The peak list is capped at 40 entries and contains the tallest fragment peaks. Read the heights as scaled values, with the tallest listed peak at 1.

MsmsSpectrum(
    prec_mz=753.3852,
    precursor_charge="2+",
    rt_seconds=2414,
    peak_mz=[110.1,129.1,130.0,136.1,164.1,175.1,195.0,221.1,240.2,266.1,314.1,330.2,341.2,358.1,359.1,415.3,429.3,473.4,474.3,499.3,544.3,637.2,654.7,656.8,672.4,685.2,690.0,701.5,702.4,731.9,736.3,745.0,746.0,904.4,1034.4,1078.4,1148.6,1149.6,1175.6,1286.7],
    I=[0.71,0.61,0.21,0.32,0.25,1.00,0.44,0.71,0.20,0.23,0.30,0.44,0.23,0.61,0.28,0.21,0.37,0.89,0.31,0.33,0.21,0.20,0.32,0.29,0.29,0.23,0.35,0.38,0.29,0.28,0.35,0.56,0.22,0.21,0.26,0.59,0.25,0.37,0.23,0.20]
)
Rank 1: (+26.02)-HGHAFNDLDLGKR
ID confidence: highly likely, 90%
Modified residues: an acetaldehyde adduct on the N-terminus
Monoisotopic mass: 1504.7535 Da
Explained intensity: 45%
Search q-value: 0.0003
Neutral mass: 1504.756 Da
Residues the ladder does not order: F5-D7, L8-D9, L10-K12
Ions assigned: imm. H 110.1; a1 136.1; b1 164.1; y1 175.1; b2 221.1; a3 330.2; b3-NH3 341.2; b3 358.1; b4 429.3; y4 473.4; y4 iso1 474.3; y6 701.5; y10 1148.6; a11 1175.6

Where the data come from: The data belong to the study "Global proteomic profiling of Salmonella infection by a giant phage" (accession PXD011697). This one is from Salmonella phage SPN3US. Sample conditions: material: cells; medium: M9CA medium with glucose. Digest: trypsin. The instrument used was Orbitrap Fusion Lumos. Fragment masses are of low resolution, good to about 0.5 m/z.